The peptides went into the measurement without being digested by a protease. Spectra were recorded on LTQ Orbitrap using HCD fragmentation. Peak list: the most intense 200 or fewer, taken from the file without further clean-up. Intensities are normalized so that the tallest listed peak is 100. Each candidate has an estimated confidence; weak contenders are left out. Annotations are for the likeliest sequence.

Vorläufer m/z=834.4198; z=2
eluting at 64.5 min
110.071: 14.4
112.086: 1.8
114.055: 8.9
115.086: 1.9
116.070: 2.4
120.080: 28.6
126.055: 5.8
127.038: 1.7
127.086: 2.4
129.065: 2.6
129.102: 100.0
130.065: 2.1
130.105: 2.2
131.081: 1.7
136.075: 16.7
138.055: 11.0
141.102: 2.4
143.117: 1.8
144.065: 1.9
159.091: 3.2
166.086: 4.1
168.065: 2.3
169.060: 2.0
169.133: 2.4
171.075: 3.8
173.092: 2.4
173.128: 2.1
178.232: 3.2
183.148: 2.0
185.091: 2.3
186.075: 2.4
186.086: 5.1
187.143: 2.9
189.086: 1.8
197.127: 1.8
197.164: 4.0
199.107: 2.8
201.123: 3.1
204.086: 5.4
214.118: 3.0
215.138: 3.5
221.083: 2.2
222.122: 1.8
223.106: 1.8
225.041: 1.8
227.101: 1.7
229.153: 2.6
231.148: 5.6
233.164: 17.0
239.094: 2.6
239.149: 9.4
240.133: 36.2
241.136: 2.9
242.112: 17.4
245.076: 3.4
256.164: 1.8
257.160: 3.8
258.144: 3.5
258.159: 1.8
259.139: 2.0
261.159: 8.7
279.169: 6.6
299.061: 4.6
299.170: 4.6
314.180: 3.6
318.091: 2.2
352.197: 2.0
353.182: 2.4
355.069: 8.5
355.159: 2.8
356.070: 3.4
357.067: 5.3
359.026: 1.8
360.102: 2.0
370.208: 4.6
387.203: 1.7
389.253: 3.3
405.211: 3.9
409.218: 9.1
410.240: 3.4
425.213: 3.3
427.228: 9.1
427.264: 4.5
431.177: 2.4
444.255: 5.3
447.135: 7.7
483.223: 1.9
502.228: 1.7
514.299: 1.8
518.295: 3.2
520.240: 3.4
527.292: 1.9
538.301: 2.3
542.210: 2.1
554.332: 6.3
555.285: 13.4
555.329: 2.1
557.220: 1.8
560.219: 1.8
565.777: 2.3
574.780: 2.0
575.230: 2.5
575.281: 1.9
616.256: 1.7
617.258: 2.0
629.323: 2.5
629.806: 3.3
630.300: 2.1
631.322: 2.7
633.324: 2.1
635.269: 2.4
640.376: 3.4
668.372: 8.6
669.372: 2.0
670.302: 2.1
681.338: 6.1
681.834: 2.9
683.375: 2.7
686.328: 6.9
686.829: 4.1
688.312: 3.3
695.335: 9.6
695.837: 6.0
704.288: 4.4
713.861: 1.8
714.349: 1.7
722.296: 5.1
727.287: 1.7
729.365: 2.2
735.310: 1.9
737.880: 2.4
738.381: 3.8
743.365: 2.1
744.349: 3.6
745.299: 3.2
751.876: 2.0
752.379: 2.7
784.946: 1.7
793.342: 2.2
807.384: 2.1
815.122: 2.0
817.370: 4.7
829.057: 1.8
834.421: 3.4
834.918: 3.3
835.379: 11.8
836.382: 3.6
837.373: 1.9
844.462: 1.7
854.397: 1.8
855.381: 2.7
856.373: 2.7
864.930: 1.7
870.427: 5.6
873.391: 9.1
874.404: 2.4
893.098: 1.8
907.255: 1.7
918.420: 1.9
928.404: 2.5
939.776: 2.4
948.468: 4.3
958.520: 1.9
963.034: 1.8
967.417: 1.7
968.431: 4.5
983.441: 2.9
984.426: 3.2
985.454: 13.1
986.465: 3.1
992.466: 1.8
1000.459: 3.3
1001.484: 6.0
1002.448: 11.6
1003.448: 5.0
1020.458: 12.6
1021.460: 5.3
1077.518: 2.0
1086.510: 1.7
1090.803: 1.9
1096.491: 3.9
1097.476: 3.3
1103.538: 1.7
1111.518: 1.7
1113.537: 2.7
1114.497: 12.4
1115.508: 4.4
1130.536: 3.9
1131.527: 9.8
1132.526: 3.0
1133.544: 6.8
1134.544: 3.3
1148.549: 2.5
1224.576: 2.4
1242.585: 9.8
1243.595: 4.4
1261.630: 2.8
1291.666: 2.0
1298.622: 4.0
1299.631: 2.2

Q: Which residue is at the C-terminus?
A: That is phenylalanine (F).

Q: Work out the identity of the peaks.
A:
y1: 166.086
y2: 279.169
y4: 554.332
y5: 683.375
y8: 1000.459
y9: 1113.537
y11: 1298.622
y12++: 713.861
b1: 114.055
b2: 242.112
b3: 370.208
b4: 427.228
b5: 555.285
b6: 668.372
b8: 870.427
b9: 985.454
b10: 1114.497
b11: 1242.585
b12++: 695.335
b13++: 751.876
y2-H2O: 261.159
y8-NH3: 983.441
b3-H2O: 352.197
b3-NH3: 353.182
b4-H2O: 409.218
b7-NH3: 738.381
b9-NH3: 968.431
b10-H2O: 1096.491
b10-NH3: 1097.476
b11-H2O: 1224.576
b12-H2O++: 686.328
b13-NH3++: 743.365
a2: 214.118
a5: 527.292
a6: 640.376
GQL internal: 299.170
QKG internal: 314.180
SDD internal: 318.091
DDE internal: 360.102
EKF-H2O internal: 387.203
KFL internal: 389.253
EKF internal: 405.211
KGQL internal: 427.264
LSDD internal: 431.177
SDDE internal: 447.135
EKFL internal: 518.295
DEKF internal: 520.240
imm F: 120.080
b6 M+1: 669.372
b12-H2O++ M+1: 686.829
b12++ M+1: 695.837
b13++ M+1: 752.379
b9 M+1: 986.465
b10 M+1: 1115.508
b11 M+1: 1243.595
y11 M+1: 1299.631

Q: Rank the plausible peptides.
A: (+42.01)-AQKGQLSDDEKFLF
Est. probability: 99%
Other possibilities: nothing close